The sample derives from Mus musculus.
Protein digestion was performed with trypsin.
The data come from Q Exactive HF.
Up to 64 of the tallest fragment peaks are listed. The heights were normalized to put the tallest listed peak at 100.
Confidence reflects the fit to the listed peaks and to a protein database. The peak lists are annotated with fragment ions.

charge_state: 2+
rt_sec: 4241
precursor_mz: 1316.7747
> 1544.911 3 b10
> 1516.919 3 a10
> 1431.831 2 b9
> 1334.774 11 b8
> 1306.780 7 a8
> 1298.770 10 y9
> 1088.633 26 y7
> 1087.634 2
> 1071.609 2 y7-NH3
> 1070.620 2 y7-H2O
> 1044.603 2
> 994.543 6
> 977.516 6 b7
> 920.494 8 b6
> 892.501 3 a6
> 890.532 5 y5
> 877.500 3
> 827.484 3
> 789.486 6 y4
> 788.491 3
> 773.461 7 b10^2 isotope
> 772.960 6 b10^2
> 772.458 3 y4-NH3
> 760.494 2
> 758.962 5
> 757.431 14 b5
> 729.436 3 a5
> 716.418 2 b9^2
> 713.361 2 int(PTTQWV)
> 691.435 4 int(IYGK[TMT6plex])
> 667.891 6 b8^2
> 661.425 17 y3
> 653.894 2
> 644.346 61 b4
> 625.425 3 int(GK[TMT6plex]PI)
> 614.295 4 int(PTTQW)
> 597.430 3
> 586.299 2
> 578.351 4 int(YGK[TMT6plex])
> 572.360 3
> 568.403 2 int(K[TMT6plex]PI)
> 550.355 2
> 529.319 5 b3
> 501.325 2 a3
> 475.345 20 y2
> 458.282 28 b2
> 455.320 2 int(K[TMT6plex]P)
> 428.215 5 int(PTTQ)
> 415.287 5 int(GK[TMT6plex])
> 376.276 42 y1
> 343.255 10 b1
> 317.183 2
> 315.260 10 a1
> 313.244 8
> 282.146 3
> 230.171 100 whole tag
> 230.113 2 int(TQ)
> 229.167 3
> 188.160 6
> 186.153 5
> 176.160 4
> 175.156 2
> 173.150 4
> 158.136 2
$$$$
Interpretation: [TMT6plex]-IDADIYGK[TMT6plex]PIPTTQWVK[TMT6plex]
Posterior probability: 99%
Chemical formula: C115[13C]12H201N24[15N]3O32; Explained intensity: 86%; Backbone bonds with an ion: 15 of 16; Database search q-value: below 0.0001; Protein match: Titin (Ttn, A2ASS6); Organism: Mus musculus; Residues whose order the peaks leave open: P11-T12